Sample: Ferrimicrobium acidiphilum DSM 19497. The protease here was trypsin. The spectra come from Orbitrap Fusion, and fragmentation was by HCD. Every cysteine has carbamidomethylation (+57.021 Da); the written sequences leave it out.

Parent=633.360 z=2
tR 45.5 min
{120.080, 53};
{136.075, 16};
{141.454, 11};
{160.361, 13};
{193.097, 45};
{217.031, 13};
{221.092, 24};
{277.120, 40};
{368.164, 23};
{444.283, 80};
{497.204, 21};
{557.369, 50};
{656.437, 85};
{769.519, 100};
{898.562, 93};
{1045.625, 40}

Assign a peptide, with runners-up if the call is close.
GYFELVLPTVK, probability 0.99

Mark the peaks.
120.080  F immonium
136.075  Y immonium
193.097  a_2
221.092  b_2
277.120  int. FE
368.164  b_3
444.283  y_4
497.204  b_4
557.369  y_5
656.437  y_6
769.519  y_7
898.562  y_8
1045.625  y_9